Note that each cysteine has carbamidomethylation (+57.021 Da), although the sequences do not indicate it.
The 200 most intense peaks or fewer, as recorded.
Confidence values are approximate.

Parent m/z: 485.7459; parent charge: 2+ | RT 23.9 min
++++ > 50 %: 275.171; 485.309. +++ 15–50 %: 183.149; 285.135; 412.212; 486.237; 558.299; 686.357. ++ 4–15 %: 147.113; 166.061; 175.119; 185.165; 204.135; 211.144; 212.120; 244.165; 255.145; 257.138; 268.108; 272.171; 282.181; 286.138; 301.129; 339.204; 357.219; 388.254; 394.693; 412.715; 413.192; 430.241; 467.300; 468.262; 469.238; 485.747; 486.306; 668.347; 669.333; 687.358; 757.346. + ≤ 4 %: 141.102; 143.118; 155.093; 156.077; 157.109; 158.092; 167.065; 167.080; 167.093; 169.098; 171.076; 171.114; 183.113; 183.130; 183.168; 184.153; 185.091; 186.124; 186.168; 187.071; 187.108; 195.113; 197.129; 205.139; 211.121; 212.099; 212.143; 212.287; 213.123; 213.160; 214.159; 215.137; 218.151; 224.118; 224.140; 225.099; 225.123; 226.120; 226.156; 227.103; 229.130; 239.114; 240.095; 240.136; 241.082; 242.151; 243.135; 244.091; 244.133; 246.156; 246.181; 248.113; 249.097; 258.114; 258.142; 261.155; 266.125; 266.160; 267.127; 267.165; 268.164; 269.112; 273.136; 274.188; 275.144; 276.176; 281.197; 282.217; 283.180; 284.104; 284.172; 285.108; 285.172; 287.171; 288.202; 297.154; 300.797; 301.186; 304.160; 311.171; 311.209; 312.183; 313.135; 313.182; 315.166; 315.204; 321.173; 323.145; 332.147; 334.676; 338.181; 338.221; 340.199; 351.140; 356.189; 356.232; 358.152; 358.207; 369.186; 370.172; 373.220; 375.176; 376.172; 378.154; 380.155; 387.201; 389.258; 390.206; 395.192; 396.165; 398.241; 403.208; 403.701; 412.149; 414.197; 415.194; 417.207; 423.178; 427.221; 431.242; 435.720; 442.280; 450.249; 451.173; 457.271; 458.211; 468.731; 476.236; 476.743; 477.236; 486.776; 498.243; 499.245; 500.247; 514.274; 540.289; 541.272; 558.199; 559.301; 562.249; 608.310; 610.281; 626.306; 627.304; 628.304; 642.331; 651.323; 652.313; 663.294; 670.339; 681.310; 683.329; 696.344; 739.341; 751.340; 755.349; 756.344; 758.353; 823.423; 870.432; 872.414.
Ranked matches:
* FHQQGTPR: 0.99
Modifications: none | Chemical formula: C42H63N15O12 | Calculated mass: 969.4781 Da | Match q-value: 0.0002
Assigned peaks: 175.119 -> y1 | 272.171 -> y2 | 373.220 -> y3 | 430.241 -> y4 | 558.299 -> y5 | 686.357 -> y6 | 823.423 -> y7 | 412.212 -> y7++ | 285.135 -> b2 | 413.192 -> b3 | 157.109 -> y1-H2O | 158.092 -> y1-NH3 | 255.145 -> y2-NH3 | 356.189 -> y3-NH3 | 540.289 -> y5-H2O | 541.272 -> y5-NH3 | 668.347 -> y6-H2O | 669.333 -> y6-NH3 | 334.676 -> y6-H2O++ | 403.208 -> y7-H2O++ | 403.701 -> y7-NH3++ | 396.165 -> b3-NH3 | 681.310 -> b6-H2O | 257.138 -> a2 | 476.743 -> p-H2O++ | 477.236 -> p-NH3++ | 485.747 -> p++ | 415.194 -> int(QQGT) | 258.142 -> a2 iso1 | 286.138 -> b2 iso1 | 412.715 -> y7++ iso1 | 414.197 -> b3 iso1 | 431.242 -> y4 iso1 | 559.301 -> y5 iso1 | 670.339 -> y6-NH3 iso1 | 687.358 -> y6 iso1

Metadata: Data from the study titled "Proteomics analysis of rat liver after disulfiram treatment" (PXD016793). The sample was obtained from Rattus norvegicus. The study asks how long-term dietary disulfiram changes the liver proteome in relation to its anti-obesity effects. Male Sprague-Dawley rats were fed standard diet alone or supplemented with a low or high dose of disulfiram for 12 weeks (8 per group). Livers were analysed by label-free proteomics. Liver homogenized in sodium deoxycholate buffer, reduced/alkylated (TCEP, chloroacetamide), trypsin digested, SDB-RPS StageTip cleanup; nanoLC C18 120 min gradient, Q Exactive HF-X DDA top20 HCD positive mode; MaxQuant LFQ. Sample conditions: strain: Sprague-Dawley; material: liver; treatment: none (standard diet alone); dose: 0 mg/kg body weight; medium: standard diet; time: 12 weeks. Protein cleavage by trypsin. Fragmentation used: HCD.